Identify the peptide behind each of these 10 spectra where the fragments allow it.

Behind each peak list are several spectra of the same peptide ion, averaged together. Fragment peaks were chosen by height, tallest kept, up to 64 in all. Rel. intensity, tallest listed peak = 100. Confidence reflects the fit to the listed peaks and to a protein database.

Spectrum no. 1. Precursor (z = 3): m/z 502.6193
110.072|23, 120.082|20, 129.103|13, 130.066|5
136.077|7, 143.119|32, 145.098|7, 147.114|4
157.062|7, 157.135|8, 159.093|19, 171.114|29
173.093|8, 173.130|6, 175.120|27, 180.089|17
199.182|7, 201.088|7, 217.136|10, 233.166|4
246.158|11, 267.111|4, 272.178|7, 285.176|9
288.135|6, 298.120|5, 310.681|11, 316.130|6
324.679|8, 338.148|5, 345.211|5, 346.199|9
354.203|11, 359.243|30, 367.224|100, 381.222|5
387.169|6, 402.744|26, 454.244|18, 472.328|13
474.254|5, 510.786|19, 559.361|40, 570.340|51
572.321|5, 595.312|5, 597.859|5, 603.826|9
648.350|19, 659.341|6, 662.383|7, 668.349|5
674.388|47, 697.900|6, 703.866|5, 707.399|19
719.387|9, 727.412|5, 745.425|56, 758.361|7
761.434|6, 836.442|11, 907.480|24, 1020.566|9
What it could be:
* TRKDFIADAILSR (confidence 90%)
Elemental formula: C66H112N20O20 | Explained intensity: 25%
Marked peaks:
| m/z | ion |
|---|---|
| 745.43 | y7 |
| 674.39 | y6 |
| 559.36 | y5 |
| 175.12 | y1 |
| 120.08 | immonium F |
| 648.35 | b5 |
| 324.68 | b5++ |
| 761.43 | b6 |
| 381.22 | b6++ |
| 474.25 | b8++ |
| 727.41 | y7-H2O |

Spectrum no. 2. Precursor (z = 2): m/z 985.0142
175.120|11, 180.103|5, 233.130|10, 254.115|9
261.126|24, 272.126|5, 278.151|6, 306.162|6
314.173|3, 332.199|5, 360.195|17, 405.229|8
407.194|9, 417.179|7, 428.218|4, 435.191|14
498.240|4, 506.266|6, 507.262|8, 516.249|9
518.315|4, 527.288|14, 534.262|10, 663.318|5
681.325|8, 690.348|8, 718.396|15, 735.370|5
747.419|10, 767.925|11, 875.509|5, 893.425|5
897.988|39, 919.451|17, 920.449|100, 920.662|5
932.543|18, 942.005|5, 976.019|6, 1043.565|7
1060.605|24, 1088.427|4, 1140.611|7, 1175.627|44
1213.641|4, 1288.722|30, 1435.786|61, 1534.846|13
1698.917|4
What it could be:
* SSPYVFIDQGKTQIVMR (confidence 99%)
Elemental formula: C88H141N23O26S | Explained intensity: 64%
Marked peaks:
| m/z | ion |
|---|---|
| 1435.79 | y12 |
| 1175.63 | y10 |
| 1288.72 | y11 |
| 1060.61 | y9 |
| 261.13 | internal PY |
| 932.54 | y8 |
| 360.20 | internal PYV |
| 718.40 | y12++ |
| 435.19 | b4 |
| 1534.85 | y13 |
| 175.12 | y1 |
| 767.93 | y13++ |
| 747.42 | y6 |
| 534.26 | b5 |
| 233.13 | internal PY-CO |
| 254.12 | b3-H2O |
| 516.25 | b5-H2O |
| 407.19 | a4 |
| 507.26 | internal PYVF |
| 405.23 | y3 |
| 681.33 | b6 |
| 1043.57 | y9-NH3 |
| 417.18 | b4-H2O |
| 306.16 | y2 |
| 976.02 | prec-H2O++ |
| 506.27 | a5 |
| 272.13 | b3 |
| 735.37 | internal PYVFID |
| 663.32 | b6-H2O |
| 875.51 | y7 |
| 518.32 | y4 |

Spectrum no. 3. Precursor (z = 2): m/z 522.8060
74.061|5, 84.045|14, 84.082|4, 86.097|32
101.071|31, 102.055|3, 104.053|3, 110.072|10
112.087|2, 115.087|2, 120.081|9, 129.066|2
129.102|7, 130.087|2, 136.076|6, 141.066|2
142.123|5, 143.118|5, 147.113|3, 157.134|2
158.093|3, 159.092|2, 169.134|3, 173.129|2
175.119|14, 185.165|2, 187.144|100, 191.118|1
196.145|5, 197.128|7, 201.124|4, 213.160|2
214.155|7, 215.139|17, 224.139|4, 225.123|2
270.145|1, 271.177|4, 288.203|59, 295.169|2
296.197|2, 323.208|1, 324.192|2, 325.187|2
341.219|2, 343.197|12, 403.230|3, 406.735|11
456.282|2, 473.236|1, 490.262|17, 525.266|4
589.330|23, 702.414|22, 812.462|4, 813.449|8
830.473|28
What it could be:
* TIQLVSDLR (confidence 99%)
Elemental formula: C45H81N13O15 | Explained intensity: 81%
Marked peaks:
| m/z | ion |
|---|---|
| 187.14 | a2 |
| 288.20 | y2 |
| 86.10 | immonium L/I |
| 101.07 | immonium Q |
| 830.47 | y7 |
| 589.33 | y5 |
| 702.41 | y6 |
| 490.26 | y4 |
| 215.14 | b2 |
| 175.12 | y1 |
| 84.05 | immonium Q-NH3 |
| 343.20 | b3 |
| 406.74 | y7-H2O++ |
| 813.45 | y7-NH3 |
| 197.13 | b2-H2O |
| 74.06 | a1 |
| 271.18 | y2-NH3 |
| 812.46 | y7-H2O |
| 403.23 | y3 |
| 158.09 | y1-NH3 |
| 456.28 | b4 |
| 341.22 | internal QLV |
| 295.17 | y5++ |
| 112.09 | immonium R-NH3 |
| 185.17 | internal LV-CO |
| 325.19 | b3-H2O |
| 213.16 | internal LV |
| 473.24 | y4-NH3 |

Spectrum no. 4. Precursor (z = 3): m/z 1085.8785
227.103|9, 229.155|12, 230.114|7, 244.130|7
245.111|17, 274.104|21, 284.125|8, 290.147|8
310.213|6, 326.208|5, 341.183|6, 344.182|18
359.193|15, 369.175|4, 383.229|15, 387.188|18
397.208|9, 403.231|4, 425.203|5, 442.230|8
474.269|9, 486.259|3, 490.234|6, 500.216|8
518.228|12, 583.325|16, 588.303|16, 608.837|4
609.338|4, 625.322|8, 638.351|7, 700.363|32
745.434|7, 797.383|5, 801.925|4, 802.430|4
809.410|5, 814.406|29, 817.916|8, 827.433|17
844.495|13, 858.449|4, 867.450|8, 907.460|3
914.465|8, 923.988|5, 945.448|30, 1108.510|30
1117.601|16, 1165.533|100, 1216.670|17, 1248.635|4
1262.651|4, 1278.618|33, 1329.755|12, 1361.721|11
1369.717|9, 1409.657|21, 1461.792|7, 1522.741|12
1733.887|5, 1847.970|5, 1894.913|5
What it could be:
* TDGLMPVIVQHAVSGEVLMLGYMNPEALDR (confidence 99%)
Elemental formula: C142H231N37O44S3 | Explained intensity: 64%
Marked peaks:
| m/z | ion |
|---|---|
| 1165.53 | y10 |
| 1278.62 | y11 |
| 700.36 | y6 |
| 945.45 | y8 |
| 1108.51 | y9 |
| 814.41 | y7 |
| 274.10 | b3 |
| 1409.66 | y12 |
| 387.19 | b4 |
| 827.43 | b8 |
| 359.19 | a4 |
| 518.23 | b5 |
| 1522.74 | y13 |
| 1361.72 | b13 |
| 474.27 | y4 |
| 1369.72 | y25++ |
| 227.10 | internal PE |
| 817.92 | b16++ |
| 867.45 | b17++ |
| 500.22 | b5-H2O |
| 290.15 | y2 |
| 244.13 | internal VSG |
| 490.23 | a5 |
| 310.21 | internal PVI |
| 923.99 | b18++ |
| 1894.91 | y17 |
| 1733.89 | b17 |
| 797.38 | y7-NH3 |
| 403.23 | y3 |
| 858.45 | b17-H2O++ |
| 1262.65 | b12 |
| 369.18 | b4-H2O |

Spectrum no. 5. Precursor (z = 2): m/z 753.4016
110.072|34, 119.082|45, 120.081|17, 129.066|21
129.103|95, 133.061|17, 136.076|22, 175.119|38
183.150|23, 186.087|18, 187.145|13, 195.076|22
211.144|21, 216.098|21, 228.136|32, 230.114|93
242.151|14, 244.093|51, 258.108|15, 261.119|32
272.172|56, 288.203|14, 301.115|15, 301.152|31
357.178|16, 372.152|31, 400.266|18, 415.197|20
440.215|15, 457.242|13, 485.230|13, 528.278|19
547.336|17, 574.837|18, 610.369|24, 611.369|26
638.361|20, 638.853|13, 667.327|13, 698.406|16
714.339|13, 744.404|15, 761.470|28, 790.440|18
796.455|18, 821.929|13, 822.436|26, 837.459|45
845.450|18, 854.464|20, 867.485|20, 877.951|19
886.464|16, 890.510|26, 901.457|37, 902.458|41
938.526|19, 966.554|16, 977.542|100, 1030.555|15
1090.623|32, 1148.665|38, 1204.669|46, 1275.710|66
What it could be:
* TQAN[+0.9840]LSETLFKPR (confidence 98%)
Elemental formula: C66H108N18O22 | Explained intensity: 28%
Marked peaks:
| m/z | ion |
|---|---|
| 977.54 | y8 |
| 230.11 | b2 |
| 272.17 | y2 |
| 175.12 | y1 |
| 1090.62 | y9 |
| 301.15 | b3 |
| 761.47 | y6 |
| 890.51 | y7 |
| 400.27 | y3 |
| 120.08 | immonium F |
| 547.34 | y4 |
| 744.40 | prec-H2O++ |
| 638.85 | y11++ |

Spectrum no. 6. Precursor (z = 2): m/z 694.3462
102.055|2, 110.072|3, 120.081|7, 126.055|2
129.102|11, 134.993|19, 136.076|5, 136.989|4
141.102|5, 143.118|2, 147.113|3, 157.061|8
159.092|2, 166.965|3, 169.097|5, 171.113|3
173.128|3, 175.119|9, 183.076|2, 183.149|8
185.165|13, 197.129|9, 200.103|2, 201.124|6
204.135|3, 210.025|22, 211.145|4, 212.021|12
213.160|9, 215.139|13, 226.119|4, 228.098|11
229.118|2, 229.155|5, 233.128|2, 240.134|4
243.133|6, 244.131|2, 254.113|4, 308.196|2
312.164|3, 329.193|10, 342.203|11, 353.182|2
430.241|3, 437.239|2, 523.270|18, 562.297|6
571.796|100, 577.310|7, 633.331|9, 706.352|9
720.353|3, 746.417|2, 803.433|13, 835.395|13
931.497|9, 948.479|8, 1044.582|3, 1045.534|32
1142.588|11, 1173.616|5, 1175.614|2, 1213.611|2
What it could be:
* SSAPPLEEFTPGR (confidence 99%)
Elemental formula: C61H94N16O21 | Explained intensity: 57%
Marked peaks:
| m/z | ion |
|---|---|
| 571.80 | y10++ |
| 1045.53 | y9 |
| 523.27 | y9++ |
| 215.14 | internal LE-CO |
| 835.40 | y7 |
| 1142.59 | y10 |
| 228.10 | b3-H2O |
| 329.19 | y3 |
| 175.12 | y1 |
| 706.35 | y6 |
| 157.06 | b2-H2O |
| 948.48 | y8 |
| 183.15 | internal PL-CO |
| 120.08 | immonium F |
| 577.31 | y5 |
| 243.13 | internal LE |
| 169.10 | internal AP |
| 141.10 | internal AP-CO |
| 211.15 | internal PL |
| 430.24 | y4 |
| 312.16 | y3-NH3 |
| 437.24 | internal PPLE |
| 308.20 | internal PPL |
| 102.06 | immonium E |
| 353.18 | internal SAPP |

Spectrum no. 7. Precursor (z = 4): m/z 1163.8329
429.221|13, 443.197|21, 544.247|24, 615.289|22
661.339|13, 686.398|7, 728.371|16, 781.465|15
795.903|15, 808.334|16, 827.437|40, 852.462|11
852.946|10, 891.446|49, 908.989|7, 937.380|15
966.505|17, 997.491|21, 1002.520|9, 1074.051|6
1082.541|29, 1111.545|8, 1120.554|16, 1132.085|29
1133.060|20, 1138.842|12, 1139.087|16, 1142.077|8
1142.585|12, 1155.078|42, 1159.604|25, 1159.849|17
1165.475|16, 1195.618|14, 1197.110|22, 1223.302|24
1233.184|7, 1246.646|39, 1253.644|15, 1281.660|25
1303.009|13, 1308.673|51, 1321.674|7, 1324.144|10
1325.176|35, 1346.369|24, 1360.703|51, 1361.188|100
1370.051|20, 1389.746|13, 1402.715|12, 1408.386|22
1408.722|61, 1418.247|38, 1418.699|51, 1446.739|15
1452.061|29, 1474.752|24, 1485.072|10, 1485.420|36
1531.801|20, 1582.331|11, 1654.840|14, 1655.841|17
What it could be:
* TPVMDALWAN[+0.9840]RPHTLIDASGLEVGLPDRQMGNSEVGHVNLGAGR (confidence 75%)
* TPVMDALWANRPHTLIDASGLEVGLPDRQMGN[+0.9840]SEVGHVNLGAGR (confidence 15%)
Marked peaks under the best match:
| m/z | ion |
|---|---|
| 1361.19 | y27++ isotope |
| 1408.72 | y40+++ |
| 1360.70 | y27++ |
| 891.45 | y17++ |
| 1418.25 | y28++ |
| 1485.42 | y42+++ |
| 1325.18 | y26++ |
| 1082.54 | y21++ |
| 1132.09 | y22++ |
| 1159.60 | prec-NH3++++ |
| 1281.66 | y25++ |
| 1474.75 | y29++ |
| 544.25 | b5 |
| 1223.30 | y35+++ |
| 615.29 | b6 |
| 997.49 | y19++ |
| 443.20 | internal PVMD |
| 1159.85 | prec-NH3++++ isotope |
| 728.37 | b7 |
| 1195.62 | y12 |
| 429.22 | b4 |
| 852.95 | b15++ |
| 1002.52 | b18++ |
| 1321.67 | b25-NH3++ |
| 686.40 | y7 |
| 1074.05 | y21-NH3++ |

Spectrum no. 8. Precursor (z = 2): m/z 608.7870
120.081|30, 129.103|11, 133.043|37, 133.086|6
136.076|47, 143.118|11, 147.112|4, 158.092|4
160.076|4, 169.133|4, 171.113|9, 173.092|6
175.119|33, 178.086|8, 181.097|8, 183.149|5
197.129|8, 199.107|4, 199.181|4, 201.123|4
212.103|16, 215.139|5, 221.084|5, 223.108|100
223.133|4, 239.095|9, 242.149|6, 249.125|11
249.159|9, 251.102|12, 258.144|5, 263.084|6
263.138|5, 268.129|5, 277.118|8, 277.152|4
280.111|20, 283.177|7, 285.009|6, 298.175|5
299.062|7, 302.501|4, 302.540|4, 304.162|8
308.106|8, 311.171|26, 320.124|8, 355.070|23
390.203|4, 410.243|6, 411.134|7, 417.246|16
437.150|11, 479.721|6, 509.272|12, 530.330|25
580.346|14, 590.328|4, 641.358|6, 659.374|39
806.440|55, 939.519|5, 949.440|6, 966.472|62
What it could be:
* SYC[+57.0215]FEILER (confidence 99%)
Elemental formula: C54H81N13O17S | Explained intensity: 64%
Marked peaks:
| m/z | ion |
|---|---|
| 223.11 | a2 |
| 966.47 | y7 |
| 806.44 | y6 |
| 136.08 | immonium Y |
| 659.37 | y5 |
| 133.04 | immonium C(cam) |
| 175.12 | y1 |
| 120.08 | immonium F |
| 530.33 | y4 |
| 280.11 | internal C[+57.0215]F-CO |
| 417.25 | y3 |
| 251.10 | b2 |
| 437.15 | internal C[+57.0215]FE |
| 249.13 | internal FE-CO |
| 277.12 | internal FE |
| 304.16 | y2 |
| 308.11 | internal C[+57.0215]F |
| 411.13 | b3 |
| 949.44 | y7-NH3 |
| 641.36 | y5-H2O |
| 158.09 | y1-NH3 |
| 390.20 | internal FEI |

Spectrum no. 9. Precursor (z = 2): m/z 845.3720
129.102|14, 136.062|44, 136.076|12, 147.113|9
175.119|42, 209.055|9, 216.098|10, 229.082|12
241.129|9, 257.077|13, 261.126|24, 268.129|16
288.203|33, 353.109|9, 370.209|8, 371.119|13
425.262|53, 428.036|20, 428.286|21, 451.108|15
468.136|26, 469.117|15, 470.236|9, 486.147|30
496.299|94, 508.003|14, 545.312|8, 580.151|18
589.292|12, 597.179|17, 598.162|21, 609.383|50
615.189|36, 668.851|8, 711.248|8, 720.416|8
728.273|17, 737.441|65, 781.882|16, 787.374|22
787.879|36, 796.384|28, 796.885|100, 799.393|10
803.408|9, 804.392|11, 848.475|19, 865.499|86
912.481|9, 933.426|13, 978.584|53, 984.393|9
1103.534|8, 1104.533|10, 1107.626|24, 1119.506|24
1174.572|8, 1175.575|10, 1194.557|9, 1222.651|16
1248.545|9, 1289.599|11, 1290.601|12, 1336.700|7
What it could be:
* TRPDLSEIFDDSS[+79.9663]K (confidence 65%)
* TRPDLSEIFDDS[+79.9663]SK (confidence 25%)
Marked peaks under the best match:
| m/z | ion |
|---|---|
| 796.38 | prec-H3PO4++ |
| 129.10 | y1-H2O |
| 1290.60 | b11 isotope |
| 1289.60 | b11 |
| 799.39 | b7 |
| 1175.58 | b10 isotope |
| 147.11 | y1 |
| 470.24 | b4 |
| 912.48 | b8 |
| 241.13 | b2-NH3 |
| 1174.57 | b10 |

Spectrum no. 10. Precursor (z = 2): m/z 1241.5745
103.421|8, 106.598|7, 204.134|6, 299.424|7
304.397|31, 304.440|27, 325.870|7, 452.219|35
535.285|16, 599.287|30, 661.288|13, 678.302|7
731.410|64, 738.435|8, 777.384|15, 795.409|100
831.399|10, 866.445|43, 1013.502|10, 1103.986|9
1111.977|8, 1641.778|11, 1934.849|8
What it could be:
* TSFDLNVANMDNFFAPVFTM[+15.9949]GK (confidence 90%)
Elemental formula: C112H164N26O34S2 | Explained intensity: 75%
Marked peaks:
| m/z | ion |
|---|---|
| 795.41 | y7 |
| 731.41 | y7-CH4SO |
| 866.45 | y8 |
| 452.22 | y4 |
| 599.29 | y5 |
| 535.29 | y5-CH4SO |
| 777.38 | b7 |
| 661.29 | b6-NH3 |
| 1641.78 | y15-CH4SO |
| 831.40 | b8-NH3 |
| 1013.50 | y9 |
| 678.30 | b6 |
| 204.13 | y2 |

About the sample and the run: Material from Escherichia coli was analysed. How were the ions fragmented? By HCD.